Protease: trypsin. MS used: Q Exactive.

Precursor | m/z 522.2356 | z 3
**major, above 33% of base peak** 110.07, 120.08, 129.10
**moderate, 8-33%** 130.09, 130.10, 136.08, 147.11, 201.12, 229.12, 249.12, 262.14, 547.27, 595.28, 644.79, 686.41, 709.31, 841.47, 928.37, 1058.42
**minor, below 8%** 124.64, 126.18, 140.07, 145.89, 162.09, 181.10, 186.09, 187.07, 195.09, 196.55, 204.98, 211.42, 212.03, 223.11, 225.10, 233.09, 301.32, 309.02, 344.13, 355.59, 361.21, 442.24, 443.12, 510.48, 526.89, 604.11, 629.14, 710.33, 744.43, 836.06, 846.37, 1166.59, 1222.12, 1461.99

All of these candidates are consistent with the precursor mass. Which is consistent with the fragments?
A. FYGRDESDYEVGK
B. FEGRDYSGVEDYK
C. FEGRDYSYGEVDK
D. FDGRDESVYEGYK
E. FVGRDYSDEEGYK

C. Ion matches (b and y): 3 for A, 4 for B, 7 for C, 2 for D and 2 for E.

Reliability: firm
Annotation:
Imm-F 120.08
y1-H2O 129.10
y1-NH3 130.09
Imm-Y 136.08
y1 147.11
a2 249.12
y2 262.14
y3 361.21
y5 547.27
y11++ 644.79
y12++ 709.31
y6 710.33
b9-NH3 1058.42